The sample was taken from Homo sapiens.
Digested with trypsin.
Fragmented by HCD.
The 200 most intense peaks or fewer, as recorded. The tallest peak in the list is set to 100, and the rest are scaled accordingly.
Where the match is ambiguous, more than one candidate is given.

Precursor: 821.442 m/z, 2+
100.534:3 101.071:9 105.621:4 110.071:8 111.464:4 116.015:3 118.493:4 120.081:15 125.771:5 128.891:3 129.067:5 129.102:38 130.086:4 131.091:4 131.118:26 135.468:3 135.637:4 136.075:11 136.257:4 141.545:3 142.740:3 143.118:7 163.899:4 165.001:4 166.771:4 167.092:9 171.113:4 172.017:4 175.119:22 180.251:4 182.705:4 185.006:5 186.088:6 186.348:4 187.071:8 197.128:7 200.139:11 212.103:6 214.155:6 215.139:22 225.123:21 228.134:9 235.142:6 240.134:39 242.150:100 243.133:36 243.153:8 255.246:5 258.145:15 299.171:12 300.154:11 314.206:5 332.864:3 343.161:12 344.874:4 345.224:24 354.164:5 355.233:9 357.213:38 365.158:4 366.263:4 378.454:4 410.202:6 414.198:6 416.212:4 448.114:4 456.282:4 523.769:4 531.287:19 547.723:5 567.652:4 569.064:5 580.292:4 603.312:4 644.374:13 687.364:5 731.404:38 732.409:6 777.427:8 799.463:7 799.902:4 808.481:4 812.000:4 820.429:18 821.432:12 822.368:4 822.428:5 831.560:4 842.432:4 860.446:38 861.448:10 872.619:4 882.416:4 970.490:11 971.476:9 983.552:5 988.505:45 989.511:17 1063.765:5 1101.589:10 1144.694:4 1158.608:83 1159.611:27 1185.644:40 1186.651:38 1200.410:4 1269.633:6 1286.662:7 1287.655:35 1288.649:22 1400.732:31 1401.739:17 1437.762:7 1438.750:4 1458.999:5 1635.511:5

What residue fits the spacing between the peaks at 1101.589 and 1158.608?
Observed difference: 57.019. Matching residue: glycine (G). Residue mass: 57.021.

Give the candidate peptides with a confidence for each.
LQIQ(deam)GLQESLGEGIR - almost certain, 99%

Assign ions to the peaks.
- 101.071: imm Q
- 143.118: int(GL-CO)
- 171.113: int(GL)
- 175.119: y(1)
- 187.071: int(Q(deam)G)
- 214.155: a(2)
- 215.139: int(IQ(deam)-CO)
- 225.123: b(2)-NH3
- 240.134: int(SLG-H2O)
- 242.150: b(2)
- 243.133: int(IQ(deam))
- 243.153: b(2) M+1
- 258.145: int(SLG)
- 299.171: int(GLQ)
- 300.154: int(IQ(deam)G)
- 345.224: y(3)
- 355.233: b(3)
- 531.287: y(5)
- 644.374: y(6)
- 731.404: y(7)
- 732.409: y(7) M+1
- 842.432: y(8)-H2O
- 860.446: y(8)
- 861.448: y(8) M+1
- 970.490: y(9)-H2O
- 971.476: y(9)-NH3
- 988.505: y(9)
- 989.511: y(9) M+1
- 1101.589: y(10)
- 1158.608: y(11)
- 1159.611: y(11) M+1
- 1269.633: y(12)-H2O
- 1287.655: y(12)
- 1288.649: y(12) M+1
- 1400.732: y(13)
- 1401.739: y(13) M+1

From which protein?
Glycine N-acyltransferase-like protein 1 (GLYATL1, Q969I3), residues 101 to 115.

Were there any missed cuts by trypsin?
There are none.

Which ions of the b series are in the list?
b2 and b3.